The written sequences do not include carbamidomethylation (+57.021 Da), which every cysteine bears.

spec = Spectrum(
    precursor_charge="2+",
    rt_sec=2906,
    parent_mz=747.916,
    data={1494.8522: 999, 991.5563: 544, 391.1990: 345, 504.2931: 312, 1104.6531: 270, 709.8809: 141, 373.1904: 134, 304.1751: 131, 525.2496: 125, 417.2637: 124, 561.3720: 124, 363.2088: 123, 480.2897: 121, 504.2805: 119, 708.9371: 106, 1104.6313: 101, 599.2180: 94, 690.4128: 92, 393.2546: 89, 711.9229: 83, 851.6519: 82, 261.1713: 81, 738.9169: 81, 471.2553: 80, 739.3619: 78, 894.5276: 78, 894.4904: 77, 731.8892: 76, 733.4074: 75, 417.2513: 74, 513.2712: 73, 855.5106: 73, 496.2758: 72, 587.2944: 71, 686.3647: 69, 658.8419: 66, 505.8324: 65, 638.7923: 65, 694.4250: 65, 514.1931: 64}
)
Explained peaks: 393.25 = y3 | 480.29 = y4 | 694.43 = y6 | 894.49 = y8 | 991.56 = y9 | 496.28 = y9(2+) | 1104.63 = y10 | 690.41 = y12(2+) | 391.20 = b3 | 504.28 = b4 | 373.19 = b3-H2O | 363.21 = a3 | 738.92 = precursor-H2O(2+)
Peptide candidates:
1) DKFLPAETISFVK 99%
Molecular formula: C71H111N15O20 | Theoretical neutral mass: 1493.8130 Da | Matched intensity: 35% | Stretches of unproven order: K2-F3, A6-E7, T8-I9, F11-K13

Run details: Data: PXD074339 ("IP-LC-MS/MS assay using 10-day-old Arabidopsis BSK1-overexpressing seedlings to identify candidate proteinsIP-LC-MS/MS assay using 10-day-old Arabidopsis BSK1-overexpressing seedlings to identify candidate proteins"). Sample organism: Arabidopsis thaliana. Seedling proteins extracted in sucrose/Tris buffer, anti-GFP magnetic bead immunoprecipitation, DTT reduction, iodoacetamide alkylation, trypsin digestion; Easy-nLC 1200 coupled to timsTOF Pro LC-MS/MS. Recorded for this sample: material: seedlings; time: 10 days; extract: anti-GFP immunoprecipitation. Proteins were digested with trypsin. The mass spectrometer used was timsTOF Pro, with CID as the fragmentation method.